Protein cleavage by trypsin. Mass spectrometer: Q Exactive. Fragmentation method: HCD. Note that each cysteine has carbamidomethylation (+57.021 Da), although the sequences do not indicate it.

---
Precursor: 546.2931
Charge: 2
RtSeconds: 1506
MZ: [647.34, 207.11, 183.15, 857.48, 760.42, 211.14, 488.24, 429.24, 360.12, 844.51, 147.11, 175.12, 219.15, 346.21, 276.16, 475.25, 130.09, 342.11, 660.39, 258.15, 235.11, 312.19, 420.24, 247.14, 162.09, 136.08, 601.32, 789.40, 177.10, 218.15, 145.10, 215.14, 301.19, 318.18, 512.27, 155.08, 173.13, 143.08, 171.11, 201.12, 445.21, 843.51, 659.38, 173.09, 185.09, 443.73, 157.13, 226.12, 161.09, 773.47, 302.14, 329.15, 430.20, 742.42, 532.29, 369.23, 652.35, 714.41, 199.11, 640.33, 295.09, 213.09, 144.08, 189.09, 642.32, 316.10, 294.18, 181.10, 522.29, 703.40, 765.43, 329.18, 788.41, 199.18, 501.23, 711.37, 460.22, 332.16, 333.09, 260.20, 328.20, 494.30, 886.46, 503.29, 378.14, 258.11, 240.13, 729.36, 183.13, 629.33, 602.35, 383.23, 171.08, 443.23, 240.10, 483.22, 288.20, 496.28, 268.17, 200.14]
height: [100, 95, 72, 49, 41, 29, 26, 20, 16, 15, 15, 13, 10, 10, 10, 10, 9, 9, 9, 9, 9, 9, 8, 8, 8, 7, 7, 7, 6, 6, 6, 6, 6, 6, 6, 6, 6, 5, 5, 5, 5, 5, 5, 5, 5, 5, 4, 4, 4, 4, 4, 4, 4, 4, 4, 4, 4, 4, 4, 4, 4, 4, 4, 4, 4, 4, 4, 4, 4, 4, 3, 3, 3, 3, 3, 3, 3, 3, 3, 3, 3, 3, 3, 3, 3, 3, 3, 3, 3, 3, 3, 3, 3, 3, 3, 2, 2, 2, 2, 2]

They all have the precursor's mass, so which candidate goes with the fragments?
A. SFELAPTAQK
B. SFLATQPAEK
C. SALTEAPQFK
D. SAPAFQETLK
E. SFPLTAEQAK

E

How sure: 99%
Peak assignments:
  130.09 y(1)-NH3
  145.10 internal TA-CO
  147.11 y(1)
  155.08 internal TA-H2O
  173.09 internal TA
  183.15 internal PL-CO
  200.14 y(2)-H2O
  201.12 y(2)-NH3
  207.11 a(2)
  211.14 internal PL
  215.14 internal LT
  218.15 y(2)
  235.11 b(2)
  240.10 internal EQ-H2O
  258.11 internal EQ
  294.18 internal PLT-H2O
  302.14 internal TAE
  312.19 internal PLT
  328.20 y(3)-H2O
  329.15 internal AEQ
  329.18 y(3)-NH3
  332.16 b(3)
  346.21 y(3)
  383.23 internal PLTA
  420.24 y(8)-H2O++
  429.24 y(8)++
  430.20 internal TAEQ
  475.25 y(4)
  512.27 internal PLTAE
  629.33 y(6)-H2O
  640.33 internal PLTAEQ
  647.34 y(6)
  742.42 y(7)-H2O
  760.42 y(7)
  857.48 y(8)